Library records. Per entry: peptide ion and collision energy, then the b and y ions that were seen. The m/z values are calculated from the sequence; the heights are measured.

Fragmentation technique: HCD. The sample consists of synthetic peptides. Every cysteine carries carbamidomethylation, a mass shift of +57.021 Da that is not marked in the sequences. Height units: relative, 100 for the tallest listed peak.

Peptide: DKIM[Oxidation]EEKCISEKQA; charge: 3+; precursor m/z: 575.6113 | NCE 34
218.114 | 63% [y2]
244.129 | 100% [b2]
281.645 | 1% [y5^2]
346.208 | 41% [y3]
357.213 | 53% [b3]
418.203 | 8% [y7^2]
445.718 | 3% [b7^2]
475.251 | 14% [y4]
482.250 | 9% [y8^2]
504.249 | 16% [b4]
525.733 | 38% [b8^2]
546.771 | 9% [y9^2]
562.283 | 67% [y5]
582.275 | 13% [b9^2]
611.293 | 4% [y10^2]
625.791 | 6% [b10^2]
633.291 | 20% [b5]
675.367 | 24% [y6]
684.810 | 20% [y11^2]
690.313 | 14% [b11^2]
741.352 | 28% [y12^2]
754.360 | 27% [b12^2]
762.334 | 18% [b6]
818.389 | 11% [b13^2]
835.398 | 15% [y7]
890.429 | 13% [b7]
963.493 | 4% [y8]
1050.459 | 4% [b8]
1092.535 | 3% [y9]
1163.543 | 4% [b9]
1221.578 | 1% [y10]

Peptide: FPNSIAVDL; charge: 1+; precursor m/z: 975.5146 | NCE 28
245.128 | 15% [b2]
247.129 | 4% [y2]
346.197 | 3% [y3]
359.171 | 26% [b3]
417.234 | 3% [y4]
446.203 | 51% [b4]
530.318 | 2% [y5]
559.287 | 58% [b5]
617.350 | 1% [y6]
630.325 | 100% [b6]
729.393 | 65% [b7]
731.393 | 1% [y7]
828.446 | 13% [y8]
844.420 | 58% [b8]

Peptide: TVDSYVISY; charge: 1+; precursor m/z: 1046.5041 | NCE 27
182.081 | 2% [y1]
201.123 | 29% [b2]
269.113 | 18% [y2]
316.150 | 35% [b3]
382.197 | 8% [y3]
403.182 | 35% [b4]
481.266 | 4% [y4]
566.246 | 100% [b5]
665.314 | 86% [b6]
778.398 | 14% [b7]
865.430 | 4% [b8]

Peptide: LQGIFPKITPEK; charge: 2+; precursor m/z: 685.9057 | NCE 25
147.113 | 15% [y1]
242.150 | 74% [b2]
276.155 | 2% [y2]
299.171 | 45% [b3]
373.208 | 39% [y3]
406.747 | 3% [y7^2]
412.255 | 23% [b4]
474.256 | 15% [y4]
480.282 | 6% [y8^2]
536.824 | 4% [y9^2]
559.324 | 10% [b5]
565.334 | 51% [y10^2]
587.340 | 7% [y5]
612.853 | 1% [b11^2]
629.364 | 41% [y11^2]
715.435 | 2% [y6]
784.472 | 2% [b7]
812.488 | 67% [y7]
897.556 | 8% [b8]
959.556 | 77% [y8]
998.603 | 21% [b9]
1072.640 | 9% [y9]
1129.662 | 100% [y10]
1224.699 | 9% [b11]
1257.720 | 1% [y11]

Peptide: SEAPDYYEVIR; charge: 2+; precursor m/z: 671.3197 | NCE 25
175.119 | 3% [y1]
217.082 | 49% [b2]
288.119 | 23% [b3]
288.203 | 2% [y2]
387.271 | 2% [y3]
516.314 | 6% [y4]
527.764 | 100% [y8^2]
563.282 | 47% [y9^2]
663.262 | 1% [b6]
679.377 | 10% [y5]
842.441 | 9% [y6]
957.468 | 8% [y7]
1054.520 | 48% [y8]
1125.557 | 13% [y9]

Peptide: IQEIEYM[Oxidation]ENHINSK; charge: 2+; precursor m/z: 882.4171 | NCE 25
147.113 | 5% [y1]
234.145 | 19% [y2]
242.150 | 73% [b2]
348.188 | 41% [y3]
371.193 | 100% [b3]
461.272 | 18% [y4]
484.277 | 21% [b4]
576.261 | 5% [y9^2]
598.331 | 17% [y5]
613.319 | 16% [b5]
640.782 | 4% [y10^2]
697.324 | 19% [y11^2]
712.374 | 16% [y6]
761.846 | 48% [y12^2]
765.848 | 2% [b12^2]
776.383 | 9% [b6]
809.364 | 5% [b13^2]
825.875 | 35% [y13^2]
841.416 | 25% [y7]
923.418 | 4% [b7]
988.452 | 25% [y8]
1052.460 | 4% [b8]
1151.515 | 52% [y9]
1166.503 | 2% [b9]
1280.558 | 63% [y10]
1303.562 | 14% [b10]
1393.642 | 35% [y11]
1416.646 | 19% [b11]
1522.684 | 50% [y12]
1530.689 | 10% [b12]
1617.721 | 3% [b13]

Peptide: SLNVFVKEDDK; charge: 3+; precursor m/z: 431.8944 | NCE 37
147.113 | 45% [y1]
201.123 | 33% [b2]
262.140 | 100% [y2]
315.166 | 10% [b3]
317.656 | 3% [y5^2]
367.190 | 10% [y6^2]
377.167 | 38% [y3]
414.235 | 2% [b4]
440.724 | 15% [y7^2]
490.258 | 5% [y8^2]
506.209 | 66% [y4]
547.280 | 2% [y9^2]
634.304 | 69% [y5]
733.373 | 39% [y6]
880.441 | 48% [y7]
979.509 | 4% [y8]

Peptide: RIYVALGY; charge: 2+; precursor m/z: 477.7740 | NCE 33
182.081 | 78% [y1]
239.103 | 61% [y2]
270.192 | 1% [b2]
302.184 | 2% [b5^2]
352.187 | 4% [y3]
433.256 | 5% [b3]
532.324 | 22% [b4]
603.361 | 100% [b5]
716.445 | 55% [b6]
773.467 | 48% [b7]

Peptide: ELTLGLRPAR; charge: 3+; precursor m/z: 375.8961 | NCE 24
175.119 | 2% [y1]
243.134 | 1% [b2]
250.159 | 2% [y4^2]
306.701 | 4% [y5^2]
335.211 | 100% [y6^2]
343.209 | 4% [y3]
391.753 | 44% [y7^2]
442.277 | 95% [y8^2]
498.819 | 5% [y9^2]
499.310 | 2% [y4]

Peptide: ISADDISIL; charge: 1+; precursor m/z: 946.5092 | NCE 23
201.123 | 4% [b2]
332.218 | 2% [y3]
387.187 | 11% [b4]
445.302 | 5% [y4]
502.214 | 98% [b5]
560.329 | 2% [y5]
615.298 | 100% [b6]
675.356 | 2% [y6]
702.330 | 80% [b7]
746.393 | 5% [y7]
815.415 | 96% [b8]
833.425 | 2% [y8]

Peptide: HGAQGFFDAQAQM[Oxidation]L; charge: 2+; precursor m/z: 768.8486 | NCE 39
132.102 | 8% [y1]
195.088 | 41% [b2]
266.125 | 38% [b3]
279.137 | 80% [y2]
373.174 | 6% [b7^2]
394.183 | 45% [b4]
407.196 | 6% [y3]
430.688 | 12% [b8^2]
451.205 | 39% [b5]
466.206 | 10% [b9^2]
565.754 | 11% [b11^2]
598.273 | 100% [b6]
745.342 | 38% [b7]
860.369 | 100% [b8]
931.406 | 40% [b9]
1059.464 | 34% [b10]
1130.501 | 17% [b11]
1258.560 | 4% [b12]